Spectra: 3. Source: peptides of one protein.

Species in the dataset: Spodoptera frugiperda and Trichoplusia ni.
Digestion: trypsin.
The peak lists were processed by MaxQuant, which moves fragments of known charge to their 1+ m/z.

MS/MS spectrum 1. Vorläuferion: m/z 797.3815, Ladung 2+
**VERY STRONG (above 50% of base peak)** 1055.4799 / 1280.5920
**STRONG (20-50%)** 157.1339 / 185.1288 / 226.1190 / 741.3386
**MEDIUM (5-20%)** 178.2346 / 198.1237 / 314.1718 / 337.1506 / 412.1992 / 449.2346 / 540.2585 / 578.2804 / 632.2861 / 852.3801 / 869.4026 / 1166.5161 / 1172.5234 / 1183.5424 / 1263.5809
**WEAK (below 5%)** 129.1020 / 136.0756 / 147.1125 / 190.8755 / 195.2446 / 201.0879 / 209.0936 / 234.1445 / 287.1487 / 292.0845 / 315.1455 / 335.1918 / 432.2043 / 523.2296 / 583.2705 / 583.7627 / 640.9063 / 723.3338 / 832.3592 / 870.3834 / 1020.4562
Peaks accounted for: y(1)-H2O 129.10, imm(Y) 136.08, y(1) 147.11, a(2) 157.13, b(2) 185.13, PQ-CO internal 198.12, AE internal 201.09, PQ internal 226.12, y(2) 234.14, QW-CO internal 287.15, b(3) 314.17, QW internal 315.15, y(3) 335.19, PQW internal 412.20, y(4)-NH3 432.20, y(4) 449.23, PQWQ internal 540.26, y(5) 578.28, y(9)-H2O++ 583.27, y(9)-NH3++ 583.76, y(10)-NH3++ 632.29, y(6)-H2O 723.33, y(6) 741.34, PQWQYE internal 832.36, y(7)-NH3 852.38, y(7) 869.40, y(8) 1055.48, y(9)-NH3 1166.52, y(9) 1183.54, y(10)-NH3 1263.58, y(10) 1280.59
Rank 1: LAEPQWQYENTSK
ID confidence: 99%

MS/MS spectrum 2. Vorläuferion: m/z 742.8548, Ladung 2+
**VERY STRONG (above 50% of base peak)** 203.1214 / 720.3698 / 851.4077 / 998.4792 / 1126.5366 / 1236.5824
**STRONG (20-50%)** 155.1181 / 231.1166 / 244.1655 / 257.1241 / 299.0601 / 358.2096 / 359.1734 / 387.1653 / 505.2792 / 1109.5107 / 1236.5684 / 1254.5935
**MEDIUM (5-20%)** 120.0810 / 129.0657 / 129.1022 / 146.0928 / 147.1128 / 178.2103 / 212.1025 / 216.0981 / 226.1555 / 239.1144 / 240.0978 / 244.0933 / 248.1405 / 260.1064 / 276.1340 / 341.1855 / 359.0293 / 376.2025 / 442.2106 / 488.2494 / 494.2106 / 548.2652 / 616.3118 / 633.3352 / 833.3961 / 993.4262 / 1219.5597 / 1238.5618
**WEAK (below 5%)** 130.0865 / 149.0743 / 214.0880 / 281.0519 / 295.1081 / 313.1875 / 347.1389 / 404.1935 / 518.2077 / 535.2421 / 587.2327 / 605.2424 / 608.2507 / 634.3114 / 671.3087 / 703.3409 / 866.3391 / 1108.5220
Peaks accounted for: imm(F) 120.08, y(1)-H2O 129.10, y(1)-NH3 130.09, y(1) 147.11, a(2) 203.12, NP internal 212.10, SQ internal 216.10, y(2)-H2O 226.16, b(2) 231.12, y(2) 244.17, QF-CO internal 248.14, QQ internal 257.12, MQ internal 260.11, QF internal 276.13, y(3)-NH3 341.19, MSQ internal 347.14, y(3) 358.21, b(3) 359.17, QQF internal 404.19, y(4)-NH3 488.25, QFMS internal 494.21, y(4) 505.28, y(5)-NH3 616.31, y(5) 633.34, y(6)-NH3 703.34, y(6) 720.37, y(7)-H2O 833.40, y(7) 851.41, y(8) 998.48, y(9)-H2O 1108.52, y(9) 1126.54, y(10)-H2O 1236.58, y(10) 1254.59
Rank 1: VMQQFMSQFNPK
ID confidence: 99%

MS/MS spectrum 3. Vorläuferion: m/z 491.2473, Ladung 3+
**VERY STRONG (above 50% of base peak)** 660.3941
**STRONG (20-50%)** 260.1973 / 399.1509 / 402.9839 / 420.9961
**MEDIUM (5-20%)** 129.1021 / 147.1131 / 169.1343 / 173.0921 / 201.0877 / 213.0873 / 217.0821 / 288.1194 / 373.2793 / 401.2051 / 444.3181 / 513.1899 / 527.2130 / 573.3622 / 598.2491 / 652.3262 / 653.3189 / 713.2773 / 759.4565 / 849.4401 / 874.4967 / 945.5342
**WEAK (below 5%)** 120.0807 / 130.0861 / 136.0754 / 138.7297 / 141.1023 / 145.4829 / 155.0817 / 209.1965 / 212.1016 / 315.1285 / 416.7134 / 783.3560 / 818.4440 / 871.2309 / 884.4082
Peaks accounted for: y(1)-H2O 129.10, y(1)-NH3 130.09, y(1) 147.11, a(2) 173.09, b(2) 201.09, NP internal 212.10, PD internal 213.09, SE internal 217.08, y(2) 260.20, SEA internal 288.12, b(3) 315.13, y(3) 373.28, PDAD internal 399.15, SEAI internal 401.21, y(4) 444.32, b(5) 527.21, y(5) 573.36, b(6) 598.25, y(6) 660.39, b(7) 713.28, y(7) 759.46, y(8) 874.50, y(9) 945.53
Rank 1: AENPDADVSEAILK
ID confidence: 99%

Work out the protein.
Uncharacterized protein LOC113505135 (LOC113505135, A0A7E5WSA1, Trichoplusia ni).

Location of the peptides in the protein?
LAEPQWQYENTSK (87-99), AENPDADVSEAILK (368-381), VMQQFMSQFNPK (503-514).

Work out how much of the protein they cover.
39 of 897 residues (4%).